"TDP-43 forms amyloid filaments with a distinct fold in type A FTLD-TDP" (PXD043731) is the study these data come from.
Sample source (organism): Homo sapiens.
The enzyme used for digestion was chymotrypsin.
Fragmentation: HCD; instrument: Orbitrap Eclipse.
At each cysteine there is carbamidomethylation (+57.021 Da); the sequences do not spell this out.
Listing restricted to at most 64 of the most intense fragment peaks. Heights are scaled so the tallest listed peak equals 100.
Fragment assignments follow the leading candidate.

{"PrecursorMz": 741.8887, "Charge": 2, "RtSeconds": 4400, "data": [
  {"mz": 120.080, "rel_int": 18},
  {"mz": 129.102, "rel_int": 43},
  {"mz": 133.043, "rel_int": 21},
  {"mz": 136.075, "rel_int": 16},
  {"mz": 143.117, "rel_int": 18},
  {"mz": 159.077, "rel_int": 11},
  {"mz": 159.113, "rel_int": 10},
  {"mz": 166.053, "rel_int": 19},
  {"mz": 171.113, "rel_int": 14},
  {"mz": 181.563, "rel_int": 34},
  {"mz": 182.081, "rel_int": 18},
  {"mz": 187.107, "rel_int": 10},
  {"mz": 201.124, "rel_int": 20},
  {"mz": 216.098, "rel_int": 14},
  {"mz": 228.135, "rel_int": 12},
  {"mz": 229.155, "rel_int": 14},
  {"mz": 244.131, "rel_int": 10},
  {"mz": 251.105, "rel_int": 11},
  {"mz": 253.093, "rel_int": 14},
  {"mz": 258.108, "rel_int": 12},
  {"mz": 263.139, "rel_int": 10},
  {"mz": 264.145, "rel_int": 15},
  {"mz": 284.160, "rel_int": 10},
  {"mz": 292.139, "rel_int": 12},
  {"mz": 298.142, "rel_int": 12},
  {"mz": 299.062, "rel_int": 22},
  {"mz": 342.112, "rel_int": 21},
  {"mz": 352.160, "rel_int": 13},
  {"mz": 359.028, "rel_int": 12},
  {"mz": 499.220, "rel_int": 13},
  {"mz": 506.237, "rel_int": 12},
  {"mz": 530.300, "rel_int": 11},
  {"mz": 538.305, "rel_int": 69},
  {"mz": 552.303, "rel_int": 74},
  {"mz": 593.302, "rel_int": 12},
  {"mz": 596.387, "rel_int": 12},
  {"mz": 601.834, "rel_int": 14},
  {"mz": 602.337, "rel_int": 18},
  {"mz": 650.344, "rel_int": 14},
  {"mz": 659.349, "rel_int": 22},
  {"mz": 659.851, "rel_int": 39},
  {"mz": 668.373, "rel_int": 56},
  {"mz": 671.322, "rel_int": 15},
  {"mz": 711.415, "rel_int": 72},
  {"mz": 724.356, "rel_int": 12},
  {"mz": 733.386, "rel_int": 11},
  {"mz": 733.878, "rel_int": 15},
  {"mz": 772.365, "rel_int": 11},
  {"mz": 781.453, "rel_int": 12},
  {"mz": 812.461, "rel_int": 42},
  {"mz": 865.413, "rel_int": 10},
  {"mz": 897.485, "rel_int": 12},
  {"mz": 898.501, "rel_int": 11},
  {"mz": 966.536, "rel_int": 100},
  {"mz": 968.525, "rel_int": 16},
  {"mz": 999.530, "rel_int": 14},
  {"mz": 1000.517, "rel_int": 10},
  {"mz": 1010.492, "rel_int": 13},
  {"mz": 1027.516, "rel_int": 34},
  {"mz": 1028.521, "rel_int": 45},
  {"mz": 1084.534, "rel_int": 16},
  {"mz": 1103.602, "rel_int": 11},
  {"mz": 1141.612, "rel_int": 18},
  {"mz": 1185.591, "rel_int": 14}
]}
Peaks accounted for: [(671.32, "y6"), (772.37, "y7 +T"), (596.39, "b5"), (711.42, "b6 +D"), (812.46, "b7 +T"), (966.54, "b9 +PG"), (1103.60, "b10 +H"), (552.30, "b10++"), (601.83, "b11++ +V"), (659.35, "b12++ +D"), (650.34, "b12-H2O++"), (733.39, "p-NH3++"), (292.14, "internal PGH"), (352.16, "internal HVD"), (506.24, "internal PGHVD"), (120.08, "immonium F"), (602.34, "b11++ iso1")]
Likeliest peptide: RVNLIDTPGHVDF
Certainty: 0.99
Modified residues: none
Molecular formula: C66H103N19O20
Monoisotopic mass: 1481.7627 Da
Mass error: +0.1 ppm
Cleavages seen: 7 of 12
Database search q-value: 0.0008
Protein's organism: Homo sapiens
Order not shown by the fragments: R1-I5, P8-G9